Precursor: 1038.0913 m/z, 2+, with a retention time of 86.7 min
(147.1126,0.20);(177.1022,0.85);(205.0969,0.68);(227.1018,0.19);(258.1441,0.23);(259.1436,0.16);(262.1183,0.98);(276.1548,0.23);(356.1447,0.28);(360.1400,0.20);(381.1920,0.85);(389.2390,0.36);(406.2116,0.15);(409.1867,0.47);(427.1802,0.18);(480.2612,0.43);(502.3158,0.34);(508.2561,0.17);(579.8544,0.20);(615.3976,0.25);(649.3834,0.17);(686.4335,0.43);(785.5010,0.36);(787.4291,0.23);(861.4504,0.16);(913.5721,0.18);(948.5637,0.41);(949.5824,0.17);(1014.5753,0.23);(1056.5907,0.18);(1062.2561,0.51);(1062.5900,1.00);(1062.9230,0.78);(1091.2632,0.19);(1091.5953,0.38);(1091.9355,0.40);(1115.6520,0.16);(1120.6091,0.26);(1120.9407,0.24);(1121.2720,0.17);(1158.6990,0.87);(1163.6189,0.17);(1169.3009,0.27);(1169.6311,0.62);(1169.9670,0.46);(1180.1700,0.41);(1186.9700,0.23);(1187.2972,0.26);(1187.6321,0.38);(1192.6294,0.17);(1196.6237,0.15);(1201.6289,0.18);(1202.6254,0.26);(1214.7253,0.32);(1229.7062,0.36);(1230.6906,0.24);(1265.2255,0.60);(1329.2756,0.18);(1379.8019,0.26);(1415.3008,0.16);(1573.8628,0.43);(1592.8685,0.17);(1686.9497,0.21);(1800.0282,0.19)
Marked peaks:
mz,ion
147.11,y1 +K
276.15,y2 +E
389.24,y3 +L
502.32,y4 +I
861.45,y7 +TEE
615.40,b5
913.57,b8 +NLA
1115.65,b10 +TT
1214.73,b11 +V
1573.86,b14 +TEE
787.43,b14(2+)
1686.95,b15 +I
1800.03,b16 +L
258.14,y2-18
649.38,b12-18(2+)
Best candidate: VLFVRNLATTVTEEILEK [high, 90%]
Modifications: none
Elemental formula: C94H159N23O29
Mass error: +0.3 ppm
Share of listed intensity explained: 17%
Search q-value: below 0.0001
Protein's organism: Mus musculus
Precursor neutral mass: 2074.168 Da
Order not fixed by the main ion series: V1-R5, N6-A8, T12-E14

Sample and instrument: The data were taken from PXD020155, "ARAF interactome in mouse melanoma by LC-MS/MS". Sample organism: Mus musculus. NP40 lysis; anti-ARAF immunoprecipitation with protein-A magnetic beads; on-bead trypsin/LysC digestion; C18 StageTip desalting; nanoLC on a 50 cm C18 column; Q Exactive HF-X, data-dependent top-20 HCD, label-free. Conditions of this sample: strain: NRAS-mutated mouse melanoma cells; material: cultured melanoma cells; medium: HAM F-12 with 10% fetal bovine serum; extract: anti-ARAF immunoprecipitation, on-bead tryptic digest. Enzyme used for proteolysis: trypsin. Acquisition: HCD on Q Exactive HF-X.